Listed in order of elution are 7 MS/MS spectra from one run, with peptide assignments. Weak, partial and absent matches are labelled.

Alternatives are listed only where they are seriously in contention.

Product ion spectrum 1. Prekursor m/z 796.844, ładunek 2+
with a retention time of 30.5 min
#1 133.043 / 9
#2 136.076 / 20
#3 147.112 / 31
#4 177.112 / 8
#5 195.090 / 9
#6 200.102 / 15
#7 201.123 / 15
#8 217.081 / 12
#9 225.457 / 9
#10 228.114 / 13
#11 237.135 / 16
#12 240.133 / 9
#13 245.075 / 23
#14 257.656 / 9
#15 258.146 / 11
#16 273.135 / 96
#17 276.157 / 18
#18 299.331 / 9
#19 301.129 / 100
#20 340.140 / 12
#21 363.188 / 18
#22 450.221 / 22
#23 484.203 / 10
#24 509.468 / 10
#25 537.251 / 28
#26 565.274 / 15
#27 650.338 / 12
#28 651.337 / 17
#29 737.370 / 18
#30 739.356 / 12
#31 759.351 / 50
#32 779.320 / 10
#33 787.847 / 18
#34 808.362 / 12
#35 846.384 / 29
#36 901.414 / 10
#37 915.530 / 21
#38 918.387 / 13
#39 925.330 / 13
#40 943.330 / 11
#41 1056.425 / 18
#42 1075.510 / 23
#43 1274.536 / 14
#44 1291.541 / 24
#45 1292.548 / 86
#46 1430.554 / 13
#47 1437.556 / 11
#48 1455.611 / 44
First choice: HYGC(cam)SSYSLSSSEK with an M+1 precursor (confidence 99%)
Mods: carbamidomethylation on C4
Bond coverage: 8 of 13
Fragment assignments: y1 = 147.112, y2 = 276.157, y3 = 363.188, y4 = 450.221, y5 = 537.251, y6 = 650.338, y7 = 737.370, y12 = 1291.541, b2 = 301.129, y2-H2O = 258.146, y12-NH3 = 1274.536, b3-H2O = 340.140, a2 = 273.135, int. SL = 201.123, int. SE = 217.081, Imm-C(cam) = 133.043, Imm-Y = 136.076, y6 isotope = 651.337, y12 isotope = 1292.548

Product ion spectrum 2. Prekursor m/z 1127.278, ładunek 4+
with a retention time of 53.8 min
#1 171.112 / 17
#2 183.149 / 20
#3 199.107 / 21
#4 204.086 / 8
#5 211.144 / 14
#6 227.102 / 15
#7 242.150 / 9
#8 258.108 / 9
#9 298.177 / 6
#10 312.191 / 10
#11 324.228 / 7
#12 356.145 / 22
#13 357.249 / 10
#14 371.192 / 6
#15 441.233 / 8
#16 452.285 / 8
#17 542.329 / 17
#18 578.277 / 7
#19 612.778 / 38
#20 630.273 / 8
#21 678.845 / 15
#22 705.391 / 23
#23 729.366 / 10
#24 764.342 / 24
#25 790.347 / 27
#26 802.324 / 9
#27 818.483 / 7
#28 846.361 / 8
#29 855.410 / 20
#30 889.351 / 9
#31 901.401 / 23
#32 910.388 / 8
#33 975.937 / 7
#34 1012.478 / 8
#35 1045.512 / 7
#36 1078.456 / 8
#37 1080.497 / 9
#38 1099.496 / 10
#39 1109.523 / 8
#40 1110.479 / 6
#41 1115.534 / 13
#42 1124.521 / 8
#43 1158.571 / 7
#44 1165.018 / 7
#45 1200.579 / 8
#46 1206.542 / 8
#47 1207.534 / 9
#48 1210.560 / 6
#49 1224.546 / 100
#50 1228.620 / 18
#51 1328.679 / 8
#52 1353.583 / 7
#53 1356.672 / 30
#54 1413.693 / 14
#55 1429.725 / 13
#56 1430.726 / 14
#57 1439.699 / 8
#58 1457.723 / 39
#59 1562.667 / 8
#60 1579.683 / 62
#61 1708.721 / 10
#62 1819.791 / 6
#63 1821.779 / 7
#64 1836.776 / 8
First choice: TPLEEERPYLQTPTSSEQGDSPIIQEPEEPPEHGEESSQK with an M+1 precursor (confidence 85%); or other (confidence 15%)
Mods: none
Bond coverage: 17 of 39
Fragment assignments: y5 = 578.277, y7 = 764.342, y8 = 901.401, y11 = 1224.546, y11++ = 612.778, y12 = 1353.583, y14 = 1579.683, y14++ = 790.347, y15 = 1708.721, y16 = 1836.776, y19++ = 1080.497, b2 = 199.107, b3 = 312.191, b4 = 441.233, b7 = 855.410, b9 = 1115.534, b10 = 1228.620, b11 = 1356.672, b11++ = 678.845, b12 = 1457.723, b12++ = 729.366, y10-NH3 = 1110.479, y11-H2O = 1206.542, y11-NH3 = 1207.534, y14-NH3 = 1562.667, y15-NH3++ = 846.361, y16-NH3++ = 910.388, b12-H2O = 1439.699, b21-NH3++ = 1165.018, a2 = 171.112, a11 = 1328.679, a12 = 1429.725, int. PL-CO = 183.149, int. PL = 211.144, int. EP = 227.102, int. LQ = 242.150, int. EQ = 258.108, int. SPI = 298.177, int. PII = 324.228, int. EPE = 356.145, int. IQE = 371.192, int. PIIQ = 452.285, int. PTSSEQ = 630.273, a12 isotope = 1430.726

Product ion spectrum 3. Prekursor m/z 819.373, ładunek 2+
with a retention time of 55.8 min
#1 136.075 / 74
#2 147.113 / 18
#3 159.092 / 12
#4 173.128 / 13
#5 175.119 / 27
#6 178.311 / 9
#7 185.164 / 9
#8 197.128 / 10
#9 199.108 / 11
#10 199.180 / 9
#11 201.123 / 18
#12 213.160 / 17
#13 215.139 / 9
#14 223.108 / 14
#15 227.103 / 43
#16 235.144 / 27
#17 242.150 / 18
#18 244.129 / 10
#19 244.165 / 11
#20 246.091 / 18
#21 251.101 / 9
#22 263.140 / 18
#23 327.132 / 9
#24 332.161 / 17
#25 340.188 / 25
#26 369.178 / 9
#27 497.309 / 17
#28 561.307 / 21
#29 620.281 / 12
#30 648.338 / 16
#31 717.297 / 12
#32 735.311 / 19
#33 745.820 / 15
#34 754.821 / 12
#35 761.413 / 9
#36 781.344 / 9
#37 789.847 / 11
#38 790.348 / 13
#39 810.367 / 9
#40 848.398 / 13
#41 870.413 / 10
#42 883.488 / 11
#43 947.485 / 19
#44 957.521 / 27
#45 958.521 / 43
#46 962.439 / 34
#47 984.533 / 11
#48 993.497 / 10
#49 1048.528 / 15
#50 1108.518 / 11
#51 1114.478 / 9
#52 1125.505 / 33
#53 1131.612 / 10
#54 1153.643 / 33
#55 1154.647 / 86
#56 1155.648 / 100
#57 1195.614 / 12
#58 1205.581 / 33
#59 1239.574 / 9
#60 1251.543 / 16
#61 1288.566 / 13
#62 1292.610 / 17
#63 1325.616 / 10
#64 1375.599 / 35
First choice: VYSYYNLDENCVR (confidence 99%)
Mods: none
Bond coverage: 8 of 12
Fragment assignments: y1 = 175.119, y5 = 620.281, y6 = 735.311, y7 = 848.398, y8 = 962.439, y9 = 1125.505, y10 = 1288.566, y11 = 1375.599, b2 = 263.140, b6 = 790.348, y6-H2O = 717.297, b3-H2O = 332.161, a2 = 235.144, prec-H2O++ = 810.367, Imm-Y = 136.075

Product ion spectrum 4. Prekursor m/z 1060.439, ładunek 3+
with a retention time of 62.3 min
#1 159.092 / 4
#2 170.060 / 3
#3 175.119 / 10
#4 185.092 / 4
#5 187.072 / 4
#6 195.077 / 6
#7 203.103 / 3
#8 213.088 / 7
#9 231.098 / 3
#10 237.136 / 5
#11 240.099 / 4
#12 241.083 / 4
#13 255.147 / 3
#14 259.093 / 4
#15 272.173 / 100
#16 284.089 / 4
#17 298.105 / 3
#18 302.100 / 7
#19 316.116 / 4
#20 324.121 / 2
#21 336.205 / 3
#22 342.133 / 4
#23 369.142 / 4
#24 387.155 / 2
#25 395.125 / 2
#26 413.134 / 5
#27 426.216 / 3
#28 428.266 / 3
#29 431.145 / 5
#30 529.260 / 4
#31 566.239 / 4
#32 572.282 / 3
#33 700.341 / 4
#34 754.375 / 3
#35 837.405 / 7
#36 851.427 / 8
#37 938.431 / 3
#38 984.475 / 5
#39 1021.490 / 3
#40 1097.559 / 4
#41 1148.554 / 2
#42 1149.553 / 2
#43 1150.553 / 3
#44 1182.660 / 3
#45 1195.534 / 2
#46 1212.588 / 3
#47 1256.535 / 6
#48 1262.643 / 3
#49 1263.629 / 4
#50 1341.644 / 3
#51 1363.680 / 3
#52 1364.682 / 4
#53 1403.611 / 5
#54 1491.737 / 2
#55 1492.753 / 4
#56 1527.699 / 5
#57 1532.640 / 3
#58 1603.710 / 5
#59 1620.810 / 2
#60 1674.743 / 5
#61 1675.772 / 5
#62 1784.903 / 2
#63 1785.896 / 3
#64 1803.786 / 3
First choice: ETEN(deam)GEEGEEEAAEFGEEDLFHQQGDPR (confidence 70%); or ETENGEEGEEEAAEFGEEDLFHQQGDPR with an M+1 precursor (confidence 15%)
Deamidation and a 13C precursor both add about 1 Da.
Fragment assignments (first sequence): y1 = 175.119, y2 = 272.173, y5 = 572.282, y6 = 700.341, y7 = 837.405, y8 = 984.475, y9 = 1097.559, y10 = 1212.588, y11 = 1341.644, y13 = 1527.699, y14 = 1674.743, y15 = 1803.786, y21++ = 1195.534, b2 = 231.098, y2-NH3 = 255.147, y4-H2O = 426.216, b2-H2O = 213.088, b3-H2O = 342.133, a2 = 203.103, int. GE = 187.072, int. EE-H2O = 241.083, int. EE = 259.093, int. EN(deam)G-H2O = 284.089, int. GEE-H2O = 298.105, int. EN(deam)G = 302.100, int. GEE = 316.116, int. EN(deam)GE = 431.145

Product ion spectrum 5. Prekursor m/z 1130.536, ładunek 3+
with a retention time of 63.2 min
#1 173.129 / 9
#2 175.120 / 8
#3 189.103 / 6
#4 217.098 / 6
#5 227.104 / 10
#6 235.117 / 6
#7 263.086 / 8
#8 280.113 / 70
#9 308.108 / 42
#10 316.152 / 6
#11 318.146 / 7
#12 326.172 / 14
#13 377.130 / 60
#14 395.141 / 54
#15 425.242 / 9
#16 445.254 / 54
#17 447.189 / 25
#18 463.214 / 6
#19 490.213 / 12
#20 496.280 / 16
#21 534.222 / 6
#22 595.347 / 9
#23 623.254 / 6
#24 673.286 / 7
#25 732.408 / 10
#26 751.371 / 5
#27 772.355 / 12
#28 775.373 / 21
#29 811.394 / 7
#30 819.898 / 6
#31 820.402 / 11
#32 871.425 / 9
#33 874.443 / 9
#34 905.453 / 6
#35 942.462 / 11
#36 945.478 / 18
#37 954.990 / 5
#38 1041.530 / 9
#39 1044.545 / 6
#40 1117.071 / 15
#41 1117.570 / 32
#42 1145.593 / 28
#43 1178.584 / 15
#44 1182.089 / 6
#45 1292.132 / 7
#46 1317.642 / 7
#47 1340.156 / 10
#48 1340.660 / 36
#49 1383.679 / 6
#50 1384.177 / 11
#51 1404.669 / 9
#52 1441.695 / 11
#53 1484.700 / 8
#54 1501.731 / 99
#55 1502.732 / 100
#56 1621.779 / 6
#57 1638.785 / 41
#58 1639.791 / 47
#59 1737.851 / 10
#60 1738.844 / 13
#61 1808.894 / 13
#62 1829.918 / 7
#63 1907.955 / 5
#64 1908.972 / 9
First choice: C(cam)FSIDSPGYEPEVVAVHPSGDTVAVGGTDGNVR with an M+1 precursor (confidence 99%)
Mods: carbamidomethylation on C1
Bond coverage: 19 of 32
Fragment assignments: y1 = 175.120, y4 = 445.254, y8 = 775.373, y9 = 874.443, y10 = 945.478, y11 = 1044.545, y12 = 1145.593, y14 = 1317.642, y15 = 1404.669, y16 = 1501.731, y16++ = 751.371, y17 = 1638.785, y17++ = 819.898, y18 = 1737.851, y19 = 1808.894, y20 = 1907.955, y23++ = 1117.071, y27++ = 1340.156, y28++ = 1383.679, b2 = 308.108, b3 = 395.141, b5 = 623.254, y16-NH3 = 1484.700, y17-NH3 = 1621.779, y17-NH3++ = 811.394, b3-H2O = 377.130, b4-H2O = 490.213, a2 = 280.113, int. EP = 227.104, int. SID = 316.152, int. PGY = 318.146, int. PEV = 326.172, int. PEVV = 425.242, int. PGYE = 447.189, int. PEVVA = 496.280, int. PEVVAV = 595.347, int. PGYEPE = 673.286, y17++ isotope = 820.402, y23++ isotope = 1117.570, y27++ isotope = 1340.660, y28++ isotope = 1384.177, y16 isotope = 1502.732, y17 isotope = 1639.791, y18 isotope = 1738.844, y20 isotope = 1908.972

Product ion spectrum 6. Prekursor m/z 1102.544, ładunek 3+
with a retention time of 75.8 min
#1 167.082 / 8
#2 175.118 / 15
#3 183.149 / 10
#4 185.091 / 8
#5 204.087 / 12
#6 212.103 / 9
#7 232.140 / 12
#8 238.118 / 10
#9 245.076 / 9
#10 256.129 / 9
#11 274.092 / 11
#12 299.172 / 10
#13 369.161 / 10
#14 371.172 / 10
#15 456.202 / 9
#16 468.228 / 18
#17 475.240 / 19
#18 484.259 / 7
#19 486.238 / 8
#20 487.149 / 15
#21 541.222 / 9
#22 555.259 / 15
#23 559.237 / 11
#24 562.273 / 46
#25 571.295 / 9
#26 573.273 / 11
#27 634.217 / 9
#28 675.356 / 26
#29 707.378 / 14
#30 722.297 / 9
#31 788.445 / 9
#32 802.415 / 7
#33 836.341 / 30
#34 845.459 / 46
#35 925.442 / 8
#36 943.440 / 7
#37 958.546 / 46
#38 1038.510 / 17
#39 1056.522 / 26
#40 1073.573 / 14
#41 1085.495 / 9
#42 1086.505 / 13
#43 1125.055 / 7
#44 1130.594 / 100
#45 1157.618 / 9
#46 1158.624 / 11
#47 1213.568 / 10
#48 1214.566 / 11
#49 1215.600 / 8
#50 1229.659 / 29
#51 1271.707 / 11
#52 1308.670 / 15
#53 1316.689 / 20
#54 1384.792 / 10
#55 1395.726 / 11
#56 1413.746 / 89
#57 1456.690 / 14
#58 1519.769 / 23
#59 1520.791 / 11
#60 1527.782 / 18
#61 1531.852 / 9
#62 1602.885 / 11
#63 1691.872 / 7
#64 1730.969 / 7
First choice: MGPTVSPIC(cam)LPGTSSEYNPSVGDLGLISGWGR with an M+1 precursor (confidence 99%)
Mods: carbamidomethylation on C9
Bond coverage: 18 of 31
Fragment assignments: y1 = 175.118, y2 = 232.140, y4 = 475.240, y5 = 562.273, y6 = 675.356, y7 = 788.445, y8 = 845.459, y9 = 958.546, y10 = 1073.573, y11 = 1130.594, y12 = 1229.659, y13 = 1316.689, y14 = 1413.746, y14++ = 707.378, y15 = 1527.782, y22++ = 1125.055, b5 = 486.238, b6 = 573.273, b9 = 943.440, b10 = 1056.522, y14-H2O = 1395.726, b4-H2O = 369.161, b5-H2O = 468.228, b6-H2O = 555.259, b10-H2O = 1038.510, int. SP-H2O = 167.082, int. SP = 185.091, int. NP = 212.103, int. GPT-H2O = 238.118, int. GPT = 256.129, int. PIC(cam) = 371.172, int. PIC(cam)L = 484.259, int. PGTSSE = 559.237

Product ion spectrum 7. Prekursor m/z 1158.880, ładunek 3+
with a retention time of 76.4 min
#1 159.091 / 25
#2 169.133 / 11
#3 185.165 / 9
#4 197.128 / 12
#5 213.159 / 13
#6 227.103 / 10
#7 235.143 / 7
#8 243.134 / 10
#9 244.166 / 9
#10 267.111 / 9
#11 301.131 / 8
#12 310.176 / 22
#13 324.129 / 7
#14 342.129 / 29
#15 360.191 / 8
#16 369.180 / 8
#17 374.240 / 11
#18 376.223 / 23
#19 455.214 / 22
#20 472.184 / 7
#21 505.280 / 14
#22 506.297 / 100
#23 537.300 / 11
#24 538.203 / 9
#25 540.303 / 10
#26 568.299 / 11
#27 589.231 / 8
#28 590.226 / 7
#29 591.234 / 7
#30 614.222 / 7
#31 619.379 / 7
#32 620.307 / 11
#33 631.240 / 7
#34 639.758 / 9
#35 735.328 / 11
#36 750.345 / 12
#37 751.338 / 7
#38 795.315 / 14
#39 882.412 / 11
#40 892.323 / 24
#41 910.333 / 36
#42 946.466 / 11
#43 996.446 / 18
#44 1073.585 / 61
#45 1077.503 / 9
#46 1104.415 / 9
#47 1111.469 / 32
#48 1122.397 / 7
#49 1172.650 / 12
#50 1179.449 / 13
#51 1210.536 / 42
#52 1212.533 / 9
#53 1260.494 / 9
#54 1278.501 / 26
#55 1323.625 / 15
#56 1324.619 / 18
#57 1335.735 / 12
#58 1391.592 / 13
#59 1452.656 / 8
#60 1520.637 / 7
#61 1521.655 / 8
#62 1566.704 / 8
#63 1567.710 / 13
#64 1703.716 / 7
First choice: LVYVC(cam)DPVMGDEWNGQGSMYVPEDLLPVYK with an M+1 precursor (confidence 75%); or LVYVC(cam)DPVMGDEWN(deam)GQGSMYVPEDLLPVYK (confidence 10%)
Deamidation and a 13C precursor both add about 1 Da.
Fragment assignments (first sequence): y2 = 310.176, y4 = 506.297, y5 = 619.379, y9 = 1073.585, y9++ = 537.300, y10 = 1172.650, y11 = 1335.735, b2 = 213.159, b3 = 376.223, b6 = 750.345, b8 = 946.466, b9 = 1077.503, a2 = 185.165, int. PED = 342.129, int. YVP = 360.191, int. PEDL = 455.214, int. VC(cam)DP = 472.184, int. PEDLL = 568.299, Imm-W = 159.091

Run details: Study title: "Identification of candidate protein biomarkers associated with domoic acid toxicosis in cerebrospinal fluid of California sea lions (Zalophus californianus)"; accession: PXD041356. In terms of species, the sample is from Zalophus californianus. Proteomics of cerebrospinal fluid from stranded California sea lions to find candidate biomarkers of domoic acid toxicosis. Animals were grouped as acute toxicosis (n=8), chronic toxicosis (n=19) or no toxicosis (n=13), with 40 post-mortem CSF samples analysed label-free. Experimental condition: material: cerebrospinal fluid; setting: stranded animals in rehabilitation, collected post-mortem. Enzymatic digestion was performed using trypsin. Data acquired on Orbitrap Fusion Lumos.